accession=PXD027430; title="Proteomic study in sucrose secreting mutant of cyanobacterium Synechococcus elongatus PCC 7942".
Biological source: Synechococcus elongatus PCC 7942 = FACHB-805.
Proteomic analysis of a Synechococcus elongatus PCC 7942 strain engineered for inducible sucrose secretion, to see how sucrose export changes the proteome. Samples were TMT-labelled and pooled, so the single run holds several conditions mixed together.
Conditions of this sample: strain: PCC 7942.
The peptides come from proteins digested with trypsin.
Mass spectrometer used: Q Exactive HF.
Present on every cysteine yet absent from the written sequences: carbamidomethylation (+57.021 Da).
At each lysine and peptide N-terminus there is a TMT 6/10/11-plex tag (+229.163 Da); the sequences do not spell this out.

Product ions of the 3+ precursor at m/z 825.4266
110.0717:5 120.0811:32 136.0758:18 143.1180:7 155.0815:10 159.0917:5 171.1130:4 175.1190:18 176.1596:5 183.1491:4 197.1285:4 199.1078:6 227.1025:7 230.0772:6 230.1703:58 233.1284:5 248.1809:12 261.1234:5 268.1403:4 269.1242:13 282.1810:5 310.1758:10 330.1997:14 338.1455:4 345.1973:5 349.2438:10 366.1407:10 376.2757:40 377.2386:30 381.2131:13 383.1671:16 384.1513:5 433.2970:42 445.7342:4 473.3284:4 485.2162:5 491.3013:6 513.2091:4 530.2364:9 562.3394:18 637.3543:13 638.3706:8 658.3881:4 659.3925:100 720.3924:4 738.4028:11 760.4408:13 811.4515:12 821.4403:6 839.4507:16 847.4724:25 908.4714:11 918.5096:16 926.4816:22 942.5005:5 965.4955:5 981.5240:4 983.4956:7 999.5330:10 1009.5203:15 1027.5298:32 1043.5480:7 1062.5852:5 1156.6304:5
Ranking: {"FPYTTSTPGNNFASTPEGK": "secure, 99%"}
PTMs: only the fixed ones
Formula: C106[13C]8H170N24[15N]2O35
Mass error: +2.0 ppm
Measured neutral mass: 2473.258 Da
Peak labels: 120.0811 immonium F, 136.0758 immonium Y, 155.0815 internal PG, 171.1130 internal TP-CO, 199.1078 internal TP, 227.1025 internal PE, 230.1703 intact tag, 233.1284 internal PY-CO, 261.1234 internal PY, 269.1242 internal PGN, 330.1997 y4 2+, 349.2438 a1, 376.2757 y1, 377.2386 b1, 383.1671 internal PGNN, 433.2970 y2, 530.2364 internal PGNNF, 562.3394 y3, 637.3543 b3, 659.3925 y4, 720.3924 b4-H2O, 738.4028 b4, 760.4408 y5, 811.4515 a5, 821.4403 b5-H2O, 839.4507 b5, 847.4724 y6, 908.4714 b6-H2O, 918.5096 y7, 926.4816 b6, 999.5330 a7, 1009.5203 b7-H2O, 1027.5298 b7